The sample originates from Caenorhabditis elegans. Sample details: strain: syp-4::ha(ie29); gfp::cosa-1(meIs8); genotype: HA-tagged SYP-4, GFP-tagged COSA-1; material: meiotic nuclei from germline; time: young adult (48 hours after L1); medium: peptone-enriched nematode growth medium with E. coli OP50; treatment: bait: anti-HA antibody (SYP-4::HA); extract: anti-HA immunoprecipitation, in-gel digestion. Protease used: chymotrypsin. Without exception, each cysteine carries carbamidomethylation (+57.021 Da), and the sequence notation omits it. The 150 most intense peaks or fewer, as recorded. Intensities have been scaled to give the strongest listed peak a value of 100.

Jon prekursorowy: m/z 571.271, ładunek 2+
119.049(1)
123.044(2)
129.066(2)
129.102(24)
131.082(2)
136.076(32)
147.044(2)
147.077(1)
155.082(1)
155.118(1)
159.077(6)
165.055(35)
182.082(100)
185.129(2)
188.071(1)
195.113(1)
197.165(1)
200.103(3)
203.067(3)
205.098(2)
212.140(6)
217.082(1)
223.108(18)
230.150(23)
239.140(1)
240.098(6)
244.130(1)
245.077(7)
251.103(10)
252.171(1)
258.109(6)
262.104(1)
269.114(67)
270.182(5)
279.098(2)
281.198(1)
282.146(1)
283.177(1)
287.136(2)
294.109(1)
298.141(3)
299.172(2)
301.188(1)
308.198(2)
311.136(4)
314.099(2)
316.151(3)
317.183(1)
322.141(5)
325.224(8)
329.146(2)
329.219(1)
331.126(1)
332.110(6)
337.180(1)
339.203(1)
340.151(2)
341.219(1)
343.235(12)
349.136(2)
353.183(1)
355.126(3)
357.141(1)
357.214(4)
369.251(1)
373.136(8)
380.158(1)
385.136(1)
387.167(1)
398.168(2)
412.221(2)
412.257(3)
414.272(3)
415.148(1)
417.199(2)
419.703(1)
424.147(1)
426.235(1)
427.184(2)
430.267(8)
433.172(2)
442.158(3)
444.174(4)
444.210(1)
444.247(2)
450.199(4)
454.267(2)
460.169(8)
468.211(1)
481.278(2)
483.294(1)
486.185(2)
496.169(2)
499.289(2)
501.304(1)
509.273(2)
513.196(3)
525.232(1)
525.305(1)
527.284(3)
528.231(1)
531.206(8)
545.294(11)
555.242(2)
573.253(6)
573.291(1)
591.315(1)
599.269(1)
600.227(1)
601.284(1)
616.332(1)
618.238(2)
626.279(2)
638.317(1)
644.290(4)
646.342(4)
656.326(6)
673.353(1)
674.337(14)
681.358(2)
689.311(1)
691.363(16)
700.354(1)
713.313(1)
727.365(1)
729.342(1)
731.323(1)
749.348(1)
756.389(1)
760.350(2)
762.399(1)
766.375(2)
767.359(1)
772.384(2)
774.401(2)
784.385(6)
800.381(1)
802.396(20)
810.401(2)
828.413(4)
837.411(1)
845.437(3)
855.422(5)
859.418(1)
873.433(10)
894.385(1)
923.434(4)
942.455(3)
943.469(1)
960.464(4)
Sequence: TKLSDEQASY (99%)
Molecular formula: C48H76N12O20
Theoretical neutral mass: 1140.5299 Da
Protein match: Adenosylhomocysteinase (ahcy-1, P27604)
Species: Caenorhabditis elegans
Measured neutral mass: 1140.527 Da
Residues whose order the peaks leave open: T1-K2
Identified fragments:
131.082	AS-CO internal
136.076	imm Y
159.077	AS internal
182.082	y1+
200.103	QA internal
203.067	SD internal
212.140	b2-H2O+
217.082	DE-CO internal
230.150	b2+
240.098	EQ-H2O internal
245.077	DE internal
251.103	y2-H2O+
258.109	EQ internal
269.114	y2+
287.136	QAS internal
298.141	LSD-H2O internal
311.136	EQA-H2O internal
314.099	SDE-H2O internal
316.151	LSD internal
322.141	y3-H2O+
325.224	b3-H2O+
329.146	EQA internal
329.219	KLS internal
332.110	SDE internal
340.151	y3+
343.235	b3+
355.126	DEQ-H2O internal
373.136	DEQ internal
412.257	b4-H2O+
430.267	b4+
444.174	DEQA internal
444.247	KLSD internal
450.199	y4-H2O+
460.169	SDEQ internal
468.211	y4+
527.284	b5-H2O+
545.294	b5+
646.342	a6+
656.326	b6-H2O+
674.337	b6+
774.401	a7+
784.385	b7-H2O+
802.396	b7+
845.437	a8+
855.422	b8-H2O+
873.433	b8+
894.385	y8-H2O+
942.455	b9-H2O+
960.464	b9+